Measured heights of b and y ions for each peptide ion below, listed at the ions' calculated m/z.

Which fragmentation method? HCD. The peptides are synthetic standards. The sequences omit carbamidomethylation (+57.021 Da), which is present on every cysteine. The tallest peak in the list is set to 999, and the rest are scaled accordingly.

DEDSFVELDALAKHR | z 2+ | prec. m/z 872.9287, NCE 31
175.12	240	y1
245.08	370	b2
312.18	340	y2
360.10	350	b3
440.27	250	y3
447.14	420	b4
462.27	30	y8 2+
511.31	330	y4
526.80	100	y9 2+
576.33	160	y10 2+
594.20	210	b5
624.39	180	y5
649.86	110	y11 2+
693.27	130	b6
693.38	190	y12 2+
695.43	579	y6
750.89	120	y13 2+
810.46	579	y7
815.42	90	y14 2+
822.32	70	b7
923.54	549	y8
935.40	30	b8
1050.43	20	b9
1052.58	999	y9
1121.46	20	b10
1151.65	579	y10
1298.72	160	y11
1385.75	50	y12
1500.78	30	y13

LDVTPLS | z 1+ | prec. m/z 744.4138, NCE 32
219.13	90	y2
229.12	150	b2
316.19	999	y3
328.19	160	b3
417.23	170	y4
429.23	180	b4
526.29	70	b5

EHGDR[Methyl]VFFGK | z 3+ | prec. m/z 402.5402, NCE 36
147.11	839	y1
204.13	999	y2
267.11	490	b2
305.14	120	b5 2+
324.13	30	b3
351.20	380	y3
384.23	110	y6 2+
428.21	130	b7 2+
470.26	450	y8 2+
498.27	170	y4
530.25	40	b9 2+
538.79	30	y9 2+
597.34	30	y5
609.27	80	b5
855.41	70	b7
939.50	100	y8

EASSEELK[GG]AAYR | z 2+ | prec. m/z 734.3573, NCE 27
175.12	190	y1
201.09	190	b2
288.12	90	b3
338.18	410	y2
375.15	40	b4
409.22	440	y3
418.24	30	y6 2+
480.26	999	y4
482.76	30	y7 2+
504.19	80	b5
547.29	60	y8 2+
590.80	200	y9 2+
633.24	120	b6
634.32	480	y10 2+
669.84	130	y11 2+
722.39	879	y5
746.32	90	b7
835.48	679	y6
964.52	779	y7
988.46	110	b8
1059.50	50	b9
1093.56	420	y8
1130.53	70	b10
1180.60	300	y9
1267.63	300	y10
1293.60	20	b11

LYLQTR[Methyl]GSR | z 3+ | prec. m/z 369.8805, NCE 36
175.12	280	y1
245.15	10	y4 2+
262.15	40	y2
277.15	90	b2
295.67	90	y5 2+
319.17	290	y3
359.70	160	y6 2+
416.24	999	y7 2+
497.78	599	y8 2+
590.34	20	y5
718.40	10	y6

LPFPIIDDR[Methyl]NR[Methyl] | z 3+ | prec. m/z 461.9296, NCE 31
189.13	20	y1
211.14	90	b2
237.15	50	y3 2+
294.66	180	y4 2+
358.21	20	b3
408.72	40	y6 2+
465.26	60	y7 2+
473.29	30	y3
513.79	999	y8 2+
587.32	340	y9 2+
588.32	40	y4
635.85	230	y10 2+

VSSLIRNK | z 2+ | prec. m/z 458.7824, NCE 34
147.11	140	y1
187.11	180	b2
261.16	40	y2
274.14	20	b3
322.22	70	y5 2+
365.73	190	y6 2+
409.25	330	y7 2+
417.26	150	y3
530.34	360	y4
643.42	270	y5
656.41	20	b6
730.46	859	y6
770.45	30	b7
817.49	999	y7

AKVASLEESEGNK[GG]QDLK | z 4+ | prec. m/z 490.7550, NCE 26
147.11	250	y1
200.14	150	b2
229.14	50	b5 2+
260.20	450	y2
299.21	120	b3
370.24	120	b4
375.22	220	y3
430.24	140	y6 2+
457.28	529	b5
458.75	370	y7 2+
503.28	240	y4
523.27	250	y8 2+
566.78	999	y9 2+
570.36	519	b6
631.30	899	y10 2+
695.83	519	y11 2+
699.40	270	b7
745.42	110	y5
795.88	80	y13 2+
859.46	70	y6
916.48	340	y7
1045.53	80	y8

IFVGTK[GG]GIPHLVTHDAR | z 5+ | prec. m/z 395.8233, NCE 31
175.12	120	y1
246.16	999	y2
249.62	100	y4 2+
261.16	230	b2
300.15	110	y5 2+
316.84	70	y8 3+
349.19	340	y9 3+
349.68	80	y6 2+
361.18	270	y3
380.72	30	b6 2+
405.89	30	y11 3+
406.22	170	y7 2+
417.25	30	b4
474.75	390	y8 2+
486.60	60	y12 3+
498.24	210	y4
518.30	30	b5
520.29	170	y13 3+
523.28	959	y9 2+
539.29	40	y14 3+
572.32	40	y15 3+
579.82	50	y10 2+
599.29	599	y5
608.33	400	y11 2+
698.36	729	y6
729.40	80	y12 2+
779.93	40	y13 2+
811.44	589	y7
948.50	60	y8
1045.55	160	y9

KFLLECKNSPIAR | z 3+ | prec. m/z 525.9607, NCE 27
228.65	45	y4 2+
276.17	45	b2
389.25	45	b3
456.29	409	y4
473.25	318	y8 2+
502.34	45	b4
517.28	182	b8 2+
537.77	136	y9 2+
543.32	318	y5
560.79	91	b9 2+
594.31	272	y10 2+
631.38	91	b5
650.86	636	y11 2+
657.37	409	y6
724.39	999	y12 2+
785.46	45	y7
791.41	91	b6
919.51	91	b7

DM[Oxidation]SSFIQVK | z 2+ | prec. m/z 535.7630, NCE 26
147.11	100	y1
246.18	100	y2
263.07	420	b2
350.10	80	b3
374.24	140	y3
437.13	20	b4
478.25	40	y8 2+
487.32	140	y4
584.20	20	b5
634.39	180	y5
697.29	30	b6
721.42	280	y6
808.46	999	y7
825.34	20	b7
924.41	20	b8

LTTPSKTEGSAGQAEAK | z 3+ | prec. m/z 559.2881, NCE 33
147.11	90	y1
215.14	220	b2
218.15	310	y2
302.16	10	y6 2+
347.19	70	y3
418.23	160	y4
546.29	50	y5
588.80	170	y12 2+
603.31	420	y6
632.31	220	y13 2+
674.35	220	y7
680.84	999	y14 2+
731.36	579	y15 2+
761.38	100	y8
781.89	130	y16 2+
818.40	320	y9
947.44	220	y10
1048.49	400	y11
1176.59	40	y12
1263.62	60	y13
1360.67	20	y14

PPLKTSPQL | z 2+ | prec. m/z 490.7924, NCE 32
132.10	307	y1
195.11	92	b2
260.16	108	y2
308.20	92	b3
312.69	92	b6 2+
357.21	492	y3
361.22	215	b7 2+
425.25	277	b8 2+
436.29	261	b4
442.27	492	y8 2+
444.25	108	y4
537.34	46	b5
545.29	31	y5
624.37	353	b6
673.39	230	y6
786.47	215	y7
849.48	292	b8
883.52	999	y8